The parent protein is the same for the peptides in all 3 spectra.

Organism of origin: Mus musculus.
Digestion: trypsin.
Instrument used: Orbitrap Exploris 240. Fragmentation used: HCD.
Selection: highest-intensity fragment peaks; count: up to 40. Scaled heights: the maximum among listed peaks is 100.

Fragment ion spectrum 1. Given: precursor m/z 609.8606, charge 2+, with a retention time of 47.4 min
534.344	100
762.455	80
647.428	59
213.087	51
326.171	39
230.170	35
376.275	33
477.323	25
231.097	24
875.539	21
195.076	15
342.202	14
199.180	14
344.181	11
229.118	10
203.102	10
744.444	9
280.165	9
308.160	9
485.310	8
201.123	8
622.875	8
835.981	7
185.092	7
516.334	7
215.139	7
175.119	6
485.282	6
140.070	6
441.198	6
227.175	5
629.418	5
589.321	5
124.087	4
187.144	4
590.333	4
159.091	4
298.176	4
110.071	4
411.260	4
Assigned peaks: 376.28 -> y1, 477.32 -> y2, 534.34 -> y3, 647.43 -> y4, 762.46 -> y5, 875.54 -> y6, 231.10 -> b2, 344.18 -> b3, 516.33 -> y3-18, 629.42 -> y4-18, 744.44 -> y5-18, 213.09 -> b2-18, 326.17 -> b3-18, 203.10 -> a2, 187.14 -> internal TL-28, 199.18 -> internal LI-28, 201.12 -> internal ID-28, 215.14 -> internal TL, 227.18 -> internal LI, 229.12 -> internal ID, 342.20 -> internal LID, 230.17 -> whole tag
Best candidate: ETLIDLGTK(tmt) (99%)

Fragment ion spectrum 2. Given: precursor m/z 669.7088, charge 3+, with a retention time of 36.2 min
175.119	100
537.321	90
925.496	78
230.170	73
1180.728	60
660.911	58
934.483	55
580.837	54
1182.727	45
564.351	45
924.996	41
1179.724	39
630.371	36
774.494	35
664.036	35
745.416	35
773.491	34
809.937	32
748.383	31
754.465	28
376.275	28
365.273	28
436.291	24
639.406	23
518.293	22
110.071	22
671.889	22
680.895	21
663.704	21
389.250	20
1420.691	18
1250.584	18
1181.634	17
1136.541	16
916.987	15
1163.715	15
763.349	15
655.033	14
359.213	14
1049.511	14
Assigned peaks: 175.12 -> y1, 389.25 -> y3, 518.29 -> y4, 748.38 -> y6, 934.48 -> y8, 1049.51 -> y9, 1136.54 -> y10, 1250.58 -> y11, 1420.69 -> y13, 436.29 -> b4(2+), 537.32 -> b6(2+), 580.84 -> b7(2+), 630.37 -> b8(2+), 680.90 -> b9(2+), 745.42 -> b10(2+), 809.94 -> b11(2+), 671.89 -> b9-18(2+), 663.70 -> parent-18(3+), 664.04 -> parent-17(3+), 230.17 -> whole tag
Best candidate: (tmt)-K(tmt)GLNSDSVTEETLR (99%)

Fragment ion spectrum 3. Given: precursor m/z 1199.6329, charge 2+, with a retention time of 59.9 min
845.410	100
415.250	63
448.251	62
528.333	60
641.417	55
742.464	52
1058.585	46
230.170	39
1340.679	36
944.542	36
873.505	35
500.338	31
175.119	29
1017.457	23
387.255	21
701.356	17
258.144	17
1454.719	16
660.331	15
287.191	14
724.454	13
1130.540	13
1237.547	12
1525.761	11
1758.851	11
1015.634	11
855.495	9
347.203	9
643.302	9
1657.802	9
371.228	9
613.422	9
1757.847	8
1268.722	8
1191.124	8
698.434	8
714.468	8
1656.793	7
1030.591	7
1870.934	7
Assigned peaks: 175.12 -> y1, 347.20 -> y3, 448.25 -> y4, 660.33 -> y6, 845.41 -> y9, 1017.46 -> y11, 1130.54 -> y12, 1340.68 -> y14, 1454.72 -> y15, 1525.76 -> y16, 1656.79 -> y17, 1757.85 -> y18, 1870.93 -> y19, 287.19 -> b1, 415.25 -> b2, 528.33 -> b3, 641.42 -> b4, 742.46 -> b5, 873.51 -> b6, 944.54 -> b7, 1058.59 -> b8, 1268.72 -> b10, 643.30 -> y6-17, 724.45 -> b5-18, 855.50 -> b6-18, 387.26 -> a2, 500.34 -> a3, 613.42 -> a4, 714.47 -> a5, 1030.59 -> a8, 1191.12 -> parent-17(2+), 230.17 -> whole tag, 1657.80 -> y17 M+1, 1758.85 -> y18 M+1
Best candidate: (tmt)-GQILTMANPIIGN(deam)GGAPDTTAR (99%)

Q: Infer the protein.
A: Carbamoyl-phosphate synthase [ammonia], mitochondrial (Cps1, Q8C196).

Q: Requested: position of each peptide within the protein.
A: GQILTMANPIIGNGGAPDTTAR (91-112), ETLIDLGTK (604-612), KGLNSDSVTEETLR (892-905).

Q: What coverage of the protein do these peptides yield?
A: In residues: 45 of 1500, or 3%.